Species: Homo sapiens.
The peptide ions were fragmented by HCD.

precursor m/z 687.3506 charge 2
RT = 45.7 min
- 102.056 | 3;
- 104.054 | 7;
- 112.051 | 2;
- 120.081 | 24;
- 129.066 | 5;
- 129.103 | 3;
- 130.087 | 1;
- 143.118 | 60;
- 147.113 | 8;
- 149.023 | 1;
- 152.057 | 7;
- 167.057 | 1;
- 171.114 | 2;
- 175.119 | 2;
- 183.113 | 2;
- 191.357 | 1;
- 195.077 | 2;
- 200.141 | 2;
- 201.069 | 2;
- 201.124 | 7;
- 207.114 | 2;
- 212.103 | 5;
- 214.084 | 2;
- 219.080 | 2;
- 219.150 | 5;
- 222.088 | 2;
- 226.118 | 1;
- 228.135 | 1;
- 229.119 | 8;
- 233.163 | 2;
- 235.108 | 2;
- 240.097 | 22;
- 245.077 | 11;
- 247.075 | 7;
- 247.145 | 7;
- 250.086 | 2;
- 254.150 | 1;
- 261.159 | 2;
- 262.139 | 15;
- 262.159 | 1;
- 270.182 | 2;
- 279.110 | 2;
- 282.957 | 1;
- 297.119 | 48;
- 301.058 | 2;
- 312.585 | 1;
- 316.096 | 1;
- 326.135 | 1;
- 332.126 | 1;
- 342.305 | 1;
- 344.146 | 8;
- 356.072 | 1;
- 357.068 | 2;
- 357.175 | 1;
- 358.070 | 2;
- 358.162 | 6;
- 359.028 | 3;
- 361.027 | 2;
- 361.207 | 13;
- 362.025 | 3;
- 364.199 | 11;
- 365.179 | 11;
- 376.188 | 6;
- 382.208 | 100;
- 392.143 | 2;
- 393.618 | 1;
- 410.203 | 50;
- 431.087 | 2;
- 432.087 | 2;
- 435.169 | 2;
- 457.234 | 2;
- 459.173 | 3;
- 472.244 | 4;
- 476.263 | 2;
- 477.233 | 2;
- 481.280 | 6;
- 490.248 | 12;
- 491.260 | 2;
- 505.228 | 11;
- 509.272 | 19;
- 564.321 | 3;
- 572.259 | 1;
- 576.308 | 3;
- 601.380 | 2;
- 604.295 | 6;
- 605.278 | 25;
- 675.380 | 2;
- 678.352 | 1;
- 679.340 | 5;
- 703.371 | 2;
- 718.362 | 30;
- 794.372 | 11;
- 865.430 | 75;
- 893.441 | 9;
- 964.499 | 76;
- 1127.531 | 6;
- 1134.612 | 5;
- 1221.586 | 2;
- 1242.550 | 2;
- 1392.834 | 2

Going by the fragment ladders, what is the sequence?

The neutral mass of the precursor (m/z 687.3506, 2+) is 1372.687 Da.

Start at 19.018 (water plus a proton) and follow the y series from the C-terminus:
y1 147.113: +128.095 = K
y2 262.139: +115.026 = D
y3 361.207: +99.068 = V
y4 490.248: +129.041 = E
y5 605.278: +115.030 = D
y6 718.362: +113.084 = L/I
y7 865.430: +147.068 = F
y8 964.499: +99.069 = V
y10 1134.612: +170.113 = a mass that would fit A + V, or G + L/I
From: last y ion; to: whole peptide (MH+); difference: 239.08 = a stretch of undetermined residues

Reading the b ions from the N-terminus, with a proton (1.007) as the start:
b(n) 240.097: +239.090 = a stretch of undetermined residues
b(n) 297.119: +57.022 = G
b(n) 410.203: +113.084 = L/I
b(n) 509.272: +99.069 = V

Combined: [gap 239.090]GLVFLDEVDK. These steps give only the mass of each gap. L = Leu or Ile.

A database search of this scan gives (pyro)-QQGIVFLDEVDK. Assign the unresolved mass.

(pyro)-QQ accounts for the 239.090 gap (calc. 239.091).
Its calculated mass is 1372.687 Da, and the precursor gives 1372.687.

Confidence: 0.99
Ion assignments: 147.113 -> y1, 262.139 -> y2, 361.207 -> y3, 490.248 -> y4, 605.278 -> y5, 718.362 -> y6, 865.430 -> y7, 964.499 -> y8, 1134.612 -> y10, 240.097 -> b2, 297.119 -> b3, 410.203 -> b4, 509.272 -> b5, 129.103 -> y1-H2O, 130.087 -> y1-NH3, 472.244 -> y4-H2O, 222.088 -> b2-H2O, 279.110 -> b3-H2O, 491.260 -> b5-H2O, 212.103 -> a2, 382.208 -> a4, 481.280 -> a5, 678.352 -> precursor-H2O^2, 143.118 -> int(GI-CO), 171.114 -> int(GI), 201.124 -> int(LD-CO), 219.150 -> int(VF-CO), 229.119 -> int(LD), 233.163 -> int(FL-CO), 245.077 -> int(DE), 247.145 -> int(VF), 261.159 -> int(FL), 270.182 -> int(GIV), 326.135 -> int(DEV-H2O), 344.146 -> int(DEV), 358.162 -> int(LDE), 376.188 -> int(FLD), 459.173 -> int(DEVD), 505.228 -> int(FLDE), 102.056 -> imm. E, 120.081 -> imm. F